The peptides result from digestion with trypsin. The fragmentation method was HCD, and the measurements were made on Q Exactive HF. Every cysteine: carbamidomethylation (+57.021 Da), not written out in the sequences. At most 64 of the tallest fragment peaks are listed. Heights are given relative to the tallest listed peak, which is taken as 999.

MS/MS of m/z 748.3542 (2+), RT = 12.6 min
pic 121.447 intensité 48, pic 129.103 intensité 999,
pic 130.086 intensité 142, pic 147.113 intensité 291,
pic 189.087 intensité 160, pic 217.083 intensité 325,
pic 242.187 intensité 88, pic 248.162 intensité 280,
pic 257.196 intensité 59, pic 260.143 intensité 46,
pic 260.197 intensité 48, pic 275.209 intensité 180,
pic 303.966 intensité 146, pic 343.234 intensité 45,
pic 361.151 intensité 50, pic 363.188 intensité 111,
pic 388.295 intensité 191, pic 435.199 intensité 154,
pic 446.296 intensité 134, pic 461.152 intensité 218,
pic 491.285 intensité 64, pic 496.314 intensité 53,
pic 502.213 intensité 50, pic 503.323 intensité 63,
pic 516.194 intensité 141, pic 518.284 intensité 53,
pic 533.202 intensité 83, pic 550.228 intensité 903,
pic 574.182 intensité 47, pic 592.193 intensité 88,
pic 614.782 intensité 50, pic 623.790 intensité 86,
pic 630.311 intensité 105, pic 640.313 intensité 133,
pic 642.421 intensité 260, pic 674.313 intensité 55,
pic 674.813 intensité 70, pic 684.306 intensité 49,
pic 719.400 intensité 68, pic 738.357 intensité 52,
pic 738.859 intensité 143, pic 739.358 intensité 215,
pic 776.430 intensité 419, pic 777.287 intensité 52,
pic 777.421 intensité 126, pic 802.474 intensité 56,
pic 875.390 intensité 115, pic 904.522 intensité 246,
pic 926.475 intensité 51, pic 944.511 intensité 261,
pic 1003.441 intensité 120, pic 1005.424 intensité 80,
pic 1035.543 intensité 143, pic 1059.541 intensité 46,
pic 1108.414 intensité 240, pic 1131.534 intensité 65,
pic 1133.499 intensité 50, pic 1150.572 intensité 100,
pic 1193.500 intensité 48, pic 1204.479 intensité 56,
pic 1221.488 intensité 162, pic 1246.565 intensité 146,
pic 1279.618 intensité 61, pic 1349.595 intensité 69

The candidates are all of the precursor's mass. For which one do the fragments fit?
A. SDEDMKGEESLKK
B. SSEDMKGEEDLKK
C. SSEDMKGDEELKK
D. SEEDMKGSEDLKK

D

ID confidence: 0.99
Peaks accounted for:
147.113: y1
275.209: y2
388.295: y3
503.323: y4
719.400: y6
776.430: y7
904.522: y8
1035.543: y9
518.284: y9^2
1150.572: y10
1279.618: y11
640.313: y11^2
217.083: b2
461.152: b4
592.193: b5
1108.414: b10
1221.488: b11
1349.595: b12
129.103: y1-18
130.086: y1-17
257.196: y2-18
574.182: b5-18
1204.479: b11-17
189.087: a2
1193.500: a11
739.358: p-18^2
Probable second peptide in the scan: RYDDPEVQKDTK (2+), giving y2 248.162, y3 363.188, b3 435.199, y4 491.285, b4 550.228, b7 875.390, y8 944.511, y9 1059.541